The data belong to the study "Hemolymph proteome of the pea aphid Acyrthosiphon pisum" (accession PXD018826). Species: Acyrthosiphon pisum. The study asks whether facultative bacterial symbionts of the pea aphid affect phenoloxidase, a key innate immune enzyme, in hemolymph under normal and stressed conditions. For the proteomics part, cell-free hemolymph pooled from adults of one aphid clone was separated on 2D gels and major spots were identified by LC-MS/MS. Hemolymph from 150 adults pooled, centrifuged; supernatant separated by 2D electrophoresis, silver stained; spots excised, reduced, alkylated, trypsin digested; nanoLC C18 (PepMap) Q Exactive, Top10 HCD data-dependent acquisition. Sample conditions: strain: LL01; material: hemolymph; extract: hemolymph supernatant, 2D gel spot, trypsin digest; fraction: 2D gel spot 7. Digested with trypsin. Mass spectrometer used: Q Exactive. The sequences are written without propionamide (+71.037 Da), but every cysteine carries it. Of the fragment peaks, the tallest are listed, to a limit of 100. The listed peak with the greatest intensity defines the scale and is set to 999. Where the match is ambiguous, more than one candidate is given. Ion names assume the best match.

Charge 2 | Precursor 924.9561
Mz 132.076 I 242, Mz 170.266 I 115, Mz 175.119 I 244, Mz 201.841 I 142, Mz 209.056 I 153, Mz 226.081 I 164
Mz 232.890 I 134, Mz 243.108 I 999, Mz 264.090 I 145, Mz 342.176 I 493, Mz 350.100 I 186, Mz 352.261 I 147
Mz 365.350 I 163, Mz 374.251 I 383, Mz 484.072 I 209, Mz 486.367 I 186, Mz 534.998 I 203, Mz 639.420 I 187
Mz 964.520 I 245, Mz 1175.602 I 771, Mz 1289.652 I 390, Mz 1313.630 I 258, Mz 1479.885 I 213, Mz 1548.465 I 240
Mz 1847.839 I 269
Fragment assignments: 175.12 [y1+ +R]; 374.25 [y3+ +AK]; 964.52 [y8+]; 1175.60 [y10+ +PN]; 1289.65 [y11+ +N]; 243.11 [b2+ +NQ]; 342.18 [b3+ +V]; 226.08 [b2-NH3+]
Putative peptide: NQVAM[Oxidation]NPNNTIFDAKR
Probability: 90%
PTMs: oxidation on M5 | Backbone bonds with an ion: 7 of 15 | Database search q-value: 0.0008 | Residues the ladder does not order: N1-Q2, A4-M5, P7-N8, N9-D13, A14-K15